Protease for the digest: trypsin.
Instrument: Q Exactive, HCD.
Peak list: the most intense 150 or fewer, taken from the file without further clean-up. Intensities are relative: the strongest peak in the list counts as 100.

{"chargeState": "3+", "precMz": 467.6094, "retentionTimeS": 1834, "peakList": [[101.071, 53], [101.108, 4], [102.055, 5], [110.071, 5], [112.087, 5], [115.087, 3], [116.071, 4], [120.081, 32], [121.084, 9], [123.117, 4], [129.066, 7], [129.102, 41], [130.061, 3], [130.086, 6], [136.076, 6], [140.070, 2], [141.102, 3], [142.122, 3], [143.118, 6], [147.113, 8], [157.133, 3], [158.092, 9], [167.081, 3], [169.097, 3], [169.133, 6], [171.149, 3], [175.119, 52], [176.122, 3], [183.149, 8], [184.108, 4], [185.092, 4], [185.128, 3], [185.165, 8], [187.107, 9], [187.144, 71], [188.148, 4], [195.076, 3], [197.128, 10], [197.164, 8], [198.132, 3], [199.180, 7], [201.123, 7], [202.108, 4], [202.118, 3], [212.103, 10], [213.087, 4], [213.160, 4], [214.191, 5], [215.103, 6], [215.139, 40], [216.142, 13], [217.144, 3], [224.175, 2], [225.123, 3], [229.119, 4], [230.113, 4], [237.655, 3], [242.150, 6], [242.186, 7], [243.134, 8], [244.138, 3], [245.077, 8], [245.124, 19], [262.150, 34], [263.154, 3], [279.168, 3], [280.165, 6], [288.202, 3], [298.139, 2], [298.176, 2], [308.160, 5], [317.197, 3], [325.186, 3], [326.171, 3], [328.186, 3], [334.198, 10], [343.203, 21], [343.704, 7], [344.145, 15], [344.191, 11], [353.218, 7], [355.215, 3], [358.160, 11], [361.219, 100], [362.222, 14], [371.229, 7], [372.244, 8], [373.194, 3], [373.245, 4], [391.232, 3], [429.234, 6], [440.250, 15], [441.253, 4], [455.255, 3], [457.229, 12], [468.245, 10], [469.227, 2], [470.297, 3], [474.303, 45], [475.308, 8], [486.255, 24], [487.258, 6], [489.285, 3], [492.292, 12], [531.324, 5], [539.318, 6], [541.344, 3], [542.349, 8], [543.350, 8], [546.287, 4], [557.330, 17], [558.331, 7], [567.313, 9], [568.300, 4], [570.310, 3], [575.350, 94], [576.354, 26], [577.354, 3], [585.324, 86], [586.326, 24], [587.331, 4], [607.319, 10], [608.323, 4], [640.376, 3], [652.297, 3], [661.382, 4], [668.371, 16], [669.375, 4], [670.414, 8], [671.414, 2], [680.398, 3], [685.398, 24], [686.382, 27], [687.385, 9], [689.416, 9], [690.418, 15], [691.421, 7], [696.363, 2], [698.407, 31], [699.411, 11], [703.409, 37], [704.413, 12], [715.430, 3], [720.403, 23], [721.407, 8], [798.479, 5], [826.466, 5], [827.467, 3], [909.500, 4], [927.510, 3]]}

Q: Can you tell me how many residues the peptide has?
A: 12 residues.

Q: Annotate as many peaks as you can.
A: 175.119 (y1) | 262.150 (y2) | 361.219 (y3) | 474.303 (y4) | 237.655 (y4(2+)) | 575.350 (y5) | 703.409 (y6) | 242.186 (b2) | 371.229 (b3) | 486.255 (b4) | 585.324 (b5) | 698.407 (b6) | 826.466 (b7) | 927.510 (b8) | 158.092 (y1-NH3) | 244.138 (y2-H2O) | 245.124 (y2-NH3) | 344.191 (y3-NH3) | 685.398 (y6-H2O) | 686.382 (y6-NH3) | 798.479 (y7-H2O) | 224.175 (b2-H2O) | 353.218 (b3-H2O) | 469.227 (b4-NH3) | 567.313 (b5-H2O) | 568.300 (b5-NH3) | 680.398 (b6-H2O) | 909.500 (b8-H2O) | 455.255 (b8-H2O(2+)) | 101.108 (a1) | 214.191 (a2) | 557.330 (a5) | 670.414 (a6) | 169.097 (internal-VS-H2O) | 185.165 (internal-VI-CO) | 187.107 (internal-VS) | 187.144 (internal-TI-CO) | 197.128 (internal-TI-H2O) | 202.118 (internal-QT-CO) | 212.103 (internal-QT-H2O) | 213.160 (internal-VI) | 215.103 (internal-DV) | 215.139 (internal-TI) | 225.123 (internal-LE-H2O) | 230.113 (internal-QT) | 242.150 (internal-IQ) | 243.134 (internal-LE) | 245.077 (internal-ED) | 328.186 (internal-DVI) | 344.145 (internal-EDV) | 358.160 (internal-LED) | 457.229 (internal-LEDV) | 101.071 (immonium Q) | 102.055 (immonium E) | 112.087 (immonium R-NH3) | 176.122 (y1 13C) | 188.148 (internal-TI-CO 13C) | 198.132 (internal-TI-H2O 13C) | 216.142 (internal-TI 13C) | 217.144 (internal-TI 13C2) | 263.154 (y2 13C) | 362.222 (y3 13C) | 475.308 (y4 13C) | 487.258 (b4 13C) | 558.331 (a5 13C) | 576.354 (y5 13C) | 577.354 (y5 13C2) | 586.326 (b5 13C) | 587.331 (b5 13C2) | 671.414 (a6 13C) | 687.385 (y6-NH3 13C) | 699.411 (b6 13C) | 704.413 (y6 13C) | 827.467 (b7 13C)

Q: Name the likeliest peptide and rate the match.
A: KLEDVIQTIVSR
Reliability: very strong

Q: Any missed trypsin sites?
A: Missed cleavage count: 1; located after K1.